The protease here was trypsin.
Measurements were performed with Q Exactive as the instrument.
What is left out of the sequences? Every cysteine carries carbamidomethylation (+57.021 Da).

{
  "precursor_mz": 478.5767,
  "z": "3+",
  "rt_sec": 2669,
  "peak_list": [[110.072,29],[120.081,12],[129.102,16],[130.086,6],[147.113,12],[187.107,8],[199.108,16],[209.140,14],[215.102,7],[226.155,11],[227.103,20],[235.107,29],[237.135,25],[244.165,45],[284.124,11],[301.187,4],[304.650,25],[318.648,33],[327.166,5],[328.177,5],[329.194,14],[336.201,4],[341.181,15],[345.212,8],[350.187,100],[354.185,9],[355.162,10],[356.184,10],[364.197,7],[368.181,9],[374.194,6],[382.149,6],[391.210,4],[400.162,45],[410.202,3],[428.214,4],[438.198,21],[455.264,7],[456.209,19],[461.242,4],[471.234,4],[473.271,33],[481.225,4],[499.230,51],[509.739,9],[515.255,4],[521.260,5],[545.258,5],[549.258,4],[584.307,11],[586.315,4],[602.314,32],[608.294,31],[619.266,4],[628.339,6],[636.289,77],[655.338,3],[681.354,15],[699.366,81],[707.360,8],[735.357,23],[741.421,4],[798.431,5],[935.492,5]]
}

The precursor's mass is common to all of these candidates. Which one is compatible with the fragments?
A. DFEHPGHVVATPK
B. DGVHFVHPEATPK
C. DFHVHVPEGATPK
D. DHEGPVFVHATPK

C, namely DFHVHVPEGATPK.

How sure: firm
Interpreted peaks: H immonium at 110.07 | F immonium at 120.08 | y1-H2O at 129.10 | y1-NH3 at 130.09 | y1 at 147.11 | int(TP) at 199.11 | int(HV-CO) at 209.14 | y2-H2O at 226.16 | int(PE) at 227.10 | a2 at 235.11 | int(HV) at 237.14 | y2 at 244.17 | int(PEG) at 284.12 | b5^2 at 318.65 | int(GATP) at 327.17 | int(VHV) at 336.20 | y7-H2O^2 at 341.18 | y3 at 345.21 | y7^2 at 350.19 | int(PEGA) at 355.16 | b6^2 at 368.18 | int(HVH) at 374.19 | b3-H2O at 382.15 | y8-NH3^2 at 391.21 | b3 at 400.16 | y5-H2O at 455.26 | int(PEGAT) at 456.21 | a4 at 471.23 | y5 at 473.27 | b8^2 at 481.23 | b4 at 499.23 | b9^2 at 509.74 | int(FHVH) at 521.26 | b10^2 at 545.26 | y6-H2O at 584.31 | y11^2 at 586.32 | y6 at 602.31 | a5 at 608.29 | b5 at 636.29 | y7-H2O at 681.35 | y7 at 699.37 | a6 at 707.36 | b6 at 735.36 | y8 at 798.43 | y9 at 935.49